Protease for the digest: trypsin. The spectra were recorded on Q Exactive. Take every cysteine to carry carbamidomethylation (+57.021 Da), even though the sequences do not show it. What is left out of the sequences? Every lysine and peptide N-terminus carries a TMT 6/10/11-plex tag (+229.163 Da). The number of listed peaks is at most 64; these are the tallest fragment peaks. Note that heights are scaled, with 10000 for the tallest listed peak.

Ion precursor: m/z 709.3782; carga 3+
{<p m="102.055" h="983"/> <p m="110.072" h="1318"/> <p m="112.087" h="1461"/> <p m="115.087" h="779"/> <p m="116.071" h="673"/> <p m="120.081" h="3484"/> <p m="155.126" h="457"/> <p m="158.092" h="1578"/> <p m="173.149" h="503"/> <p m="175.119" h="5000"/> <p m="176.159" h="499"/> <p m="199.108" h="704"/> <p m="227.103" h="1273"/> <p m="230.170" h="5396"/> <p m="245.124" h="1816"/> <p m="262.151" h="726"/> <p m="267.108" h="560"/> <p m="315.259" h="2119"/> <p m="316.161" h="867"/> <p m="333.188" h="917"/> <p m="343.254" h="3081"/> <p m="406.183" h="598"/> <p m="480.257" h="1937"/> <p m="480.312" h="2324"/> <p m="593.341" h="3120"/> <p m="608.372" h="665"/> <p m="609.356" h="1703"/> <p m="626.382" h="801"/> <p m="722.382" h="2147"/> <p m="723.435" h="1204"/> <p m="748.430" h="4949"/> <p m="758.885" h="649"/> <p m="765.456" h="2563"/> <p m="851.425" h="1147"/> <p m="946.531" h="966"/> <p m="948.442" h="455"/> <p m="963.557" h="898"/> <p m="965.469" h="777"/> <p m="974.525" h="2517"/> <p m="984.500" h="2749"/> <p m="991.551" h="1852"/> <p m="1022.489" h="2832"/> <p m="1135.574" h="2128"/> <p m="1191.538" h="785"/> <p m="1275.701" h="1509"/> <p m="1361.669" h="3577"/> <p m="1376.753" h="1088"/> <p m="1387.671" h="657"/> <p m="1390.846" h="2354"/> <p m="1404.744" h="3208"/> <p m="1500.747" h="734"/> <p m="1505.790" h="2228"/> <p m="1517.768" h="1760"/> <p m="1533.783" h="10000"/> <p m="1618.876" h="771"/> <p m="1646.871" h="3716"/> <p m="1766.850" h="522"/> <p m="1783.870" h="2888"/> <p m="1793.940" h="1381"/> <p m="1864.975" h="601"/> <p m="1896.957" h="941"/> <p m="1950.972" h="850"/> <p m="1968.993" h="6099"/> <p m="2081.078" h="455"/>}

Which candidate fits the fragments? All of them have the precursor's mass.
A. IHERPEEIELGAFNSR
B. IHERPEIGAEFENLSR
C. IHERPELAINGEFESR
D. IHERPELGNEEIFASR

The answer is IHERPELGNEEIFASR, option D. Match counts for b and y ions: 12 for A, 14 for B, 13 for C and 24 for D.

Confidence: firm
Assignments:
| m/z | ion |
|---|---|
| 175.12 | y1 |
| 262.15 | y2 |
| 333.19 | y3 |
| 480.26 | y4 |
| 593.34 | y5 |
| 722.38 | y6 |
| 851.43 | y7 |
| 965.47 | y8 |
| 1022.49 | y9 |
| 1135.57 | y10 |
| 1361.67 | y12 |
| 1517.77 | y13 |
| 1783.87 | y15 |
| 343.25 | b1 |
| 480.31 | b2 |
| 609.36 | b3 |
| 765.46 | b4 |
| 991.55 | b6 |
| 1275.70 | b9 |
| 1404.74 | b10 |
| 1533.78 | b11 |
| 1646.87 | b12 |
| 1793.94 | b13 |
| 1864.98 | b14 |
| 158.09 | y1-NH3 |
| 245.12 | y2-NH3 |
| 316.16 | y3-NH3 |
| 948.44 | y8-NH3 |
| 1500.75 | y13-NH3 |
| 1766.85 | y15-NH3 |
| 748.43 | b4-NH3 |
| 974.53 | b6-NH3 |
| 758.89 | b11-NH3++ |
| 315.26 | a1 |
| 963.56 | a6 |
| 1376.75 | a10 |
| 1505.79 | a11 |
| 1618.88 | a12 |
| 199.11 | int. PE-CO |
| 227.10 | int. PE |
| 267.11 | int. HE |
| 102.06 | imm(E) |
| 110.07 | imm(H) |
| 112.09 | imm(R-NH3) |
| 120.08 | imm(F) |
| 230.17 | cleaved tag |